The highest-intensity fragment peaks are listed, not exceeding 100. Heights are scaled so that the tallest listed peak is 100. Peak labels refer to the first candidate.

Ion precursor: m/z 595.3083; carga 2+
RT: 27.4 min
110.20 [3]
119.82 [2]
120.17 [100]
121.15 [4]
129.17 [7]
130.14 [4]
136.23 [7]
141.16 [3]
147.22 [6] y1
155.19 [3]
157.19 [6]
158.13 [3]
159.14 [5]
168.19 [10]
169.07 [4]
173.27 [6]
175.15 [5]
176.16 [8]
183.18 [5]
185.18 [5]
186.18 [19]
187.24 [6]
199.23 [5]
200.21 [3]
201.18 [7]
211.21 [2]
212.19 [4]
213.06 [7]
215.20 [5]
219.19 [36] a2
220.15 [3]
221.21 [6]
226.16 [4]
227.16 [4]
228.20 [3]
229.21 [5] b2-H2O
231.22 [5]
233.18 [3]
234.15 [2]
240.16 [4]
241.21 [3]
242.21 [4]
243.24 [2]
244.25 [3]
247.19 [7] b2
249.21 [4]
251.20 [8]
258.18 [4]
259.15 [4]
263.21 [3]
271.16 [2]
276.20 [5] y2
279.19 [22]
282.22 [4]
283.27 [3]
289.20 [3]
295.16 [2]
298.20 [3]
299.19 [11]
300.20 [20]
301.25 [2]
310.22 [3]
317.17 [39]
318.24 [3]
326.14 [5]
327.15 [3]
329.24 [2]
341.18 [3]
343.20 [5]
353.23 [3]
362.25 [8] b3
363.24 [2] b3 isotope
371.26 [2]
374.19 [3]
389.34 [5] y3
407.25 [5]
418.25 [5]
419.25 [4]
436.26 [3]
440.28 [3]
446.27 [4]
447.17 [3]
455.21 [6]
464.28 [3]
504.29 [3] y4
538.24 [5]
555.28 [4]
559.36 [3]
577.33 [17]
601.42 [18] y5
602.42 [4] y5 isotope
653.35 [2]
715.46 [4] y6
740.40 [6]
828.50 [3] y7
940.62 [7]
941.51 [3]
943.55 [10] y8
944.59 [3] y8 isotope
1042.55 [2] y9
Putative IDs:
* FVDLNPDIEK [99%]
Elemental formula: C54H84N12O18
Calculated mass: 1188.6027 Da
Mass error: -0.5 ppm
Explained intensity: 18%
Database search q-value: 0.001
Species: Apis mellifera
Cleavage: one end was not made by the enzyme
Order not shown by the fragments: none

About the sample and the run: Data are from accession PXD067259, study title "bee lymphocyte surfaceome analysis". The sample was taken from Apis mellifera. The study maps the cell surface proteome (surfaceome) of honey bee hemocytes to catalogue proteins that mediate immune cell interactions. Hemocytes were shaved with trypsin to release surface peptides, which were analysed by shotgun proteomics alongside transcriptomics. Recorded for this sample: material: hemocytes; extract: cell-surface tryptic shaving peptides. Proteins were subjected to digestion with trypsin. Measured on Orbitrap Exploris 240 (HCD). Fragment tolerance: 0.5 m/z.